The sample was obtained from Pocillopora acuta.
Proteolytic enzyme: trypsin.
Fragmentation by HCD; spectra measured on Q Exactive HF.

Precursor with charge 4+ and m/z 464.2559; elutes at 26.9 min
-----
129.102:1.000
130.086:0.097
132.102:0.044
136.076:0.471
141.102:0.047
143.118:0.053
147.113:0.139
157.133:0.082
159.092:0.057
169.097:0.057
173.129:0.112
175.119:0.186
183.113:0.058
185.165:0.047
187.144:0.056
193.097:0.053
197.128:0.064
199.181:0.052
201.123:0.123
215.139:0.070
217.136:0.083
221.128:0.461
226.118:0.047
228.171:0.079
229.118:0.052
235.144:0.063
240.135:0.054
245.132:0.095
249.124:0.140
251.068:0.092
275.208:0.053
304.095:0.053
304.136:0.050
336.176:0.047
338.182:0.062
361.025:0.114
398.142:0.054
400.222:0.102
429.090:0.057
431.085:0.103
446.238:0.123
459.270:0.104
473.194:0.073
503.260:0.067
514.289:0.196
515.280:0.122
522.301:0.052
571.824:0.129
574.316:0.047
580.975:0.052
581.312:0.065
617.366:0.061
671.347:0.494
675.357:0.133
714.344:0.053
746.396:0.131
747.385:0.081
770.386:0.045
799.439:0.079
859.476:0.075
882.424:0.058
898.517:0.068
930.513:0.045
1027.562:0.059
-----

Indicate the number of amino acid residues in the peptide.
A total of 16 residues.

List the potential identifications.
1. IDDNQKIPALAGEKWR: 90%

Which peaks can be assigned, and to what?
514.289  y_9++
175.119  y_1
675.357  y_5
746.396  y_6
201.123  a_2
859.476  y_7
581.312  b_11-H2O++
338.182  y_5++
1027.562  y_9
159.092  imm. W
714.344  b_6
580.975  y_15+++
229.118  b_2
930.513  y_8

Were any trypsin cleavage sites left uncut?
The enzyme failed to cut after K6 and K14, giving a count of 2.

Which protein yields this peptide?
HMG box domain-containing protein (pdam_00008714, A0A3M6TG64, Pocillopora damicornis), residues 144 to 159; it is shared, with other genes numbering 1.

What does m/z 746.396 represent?
Ion: y_6. m/z: 746.396. Corresponds to the last 6 residues (AGEKWR), charge 1+.

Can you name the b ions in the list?
b2 and b6.